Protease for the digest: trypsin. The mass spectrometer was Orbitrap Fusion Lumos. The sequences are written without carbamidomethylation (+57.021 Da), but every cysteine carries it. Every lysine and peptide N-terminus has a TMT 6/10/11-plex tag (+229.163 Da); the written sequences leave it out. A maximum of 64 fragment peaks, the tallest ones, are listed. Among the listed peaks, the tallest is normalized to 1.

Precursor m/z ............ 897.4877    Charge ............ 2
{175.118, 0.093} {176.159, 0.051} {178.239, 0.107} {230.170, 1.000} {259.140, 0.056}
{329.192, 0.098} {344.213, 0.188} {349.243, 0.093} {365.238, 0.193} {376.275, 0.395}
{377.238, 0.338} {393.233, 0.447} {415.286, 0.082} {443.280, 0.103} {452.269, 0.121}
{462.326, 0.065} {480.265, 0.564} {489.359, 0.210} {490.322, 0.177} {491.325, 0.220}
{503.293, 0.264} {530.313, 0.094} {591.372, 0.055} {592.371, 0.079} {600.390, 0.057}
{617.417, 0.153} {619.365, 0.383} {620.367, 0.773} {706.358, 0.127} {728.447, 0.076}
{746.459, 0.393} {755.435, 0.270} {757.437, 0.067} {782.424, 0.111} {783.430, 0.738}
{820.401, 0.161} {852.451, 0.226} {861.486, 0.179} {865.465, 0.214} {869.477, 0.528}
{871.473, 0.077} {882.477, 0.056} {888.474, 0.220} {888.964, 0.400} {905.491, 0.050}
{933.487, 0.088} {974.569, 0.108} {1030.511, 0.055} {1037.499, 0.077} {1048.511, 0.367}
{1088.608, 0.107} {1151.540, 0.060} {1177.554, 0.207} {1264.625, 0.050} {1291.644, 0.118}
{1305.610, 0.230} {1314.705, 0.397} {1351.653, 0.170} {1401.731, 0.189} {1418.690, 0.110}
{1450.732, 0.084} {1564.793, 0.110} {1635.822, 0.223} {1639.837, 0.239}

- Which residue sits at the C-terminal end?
  K = lysine.

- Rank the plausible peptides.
  YSPENLDEQIK (very strong, 99%)

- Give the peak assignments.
  230.170 = tag ion, 365.238 = a1, 376.275 = y1, 393.233 = b1, 452.269 = a2, 480.265 = b2, 489.359 = y2, 600.390 = y3-NH3, 617.417 = y3, 706.358 = b4, 728.447 = y4-H2O, 746.459 = y4, 820.401 = b5, 861.486 = y5, 888.474 = precursor-H2O++, 888.964 = precursor-NH3++, 905.491 = a6, 933.487 = b6, 974.569 = y6, 1030.511 = b7-H2O, 1048.511 = b7, 1088.608 = y7, 1177.554 = b8, 1305.610 = b9, 1314.705 = y9, 1401.731 = y10, 1418.690 = b10

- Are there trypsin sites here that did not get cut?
  No missed cleavages.

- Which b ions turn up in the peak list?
  b1, b2, b4, b5, b6, b7, b8, b9 and b10.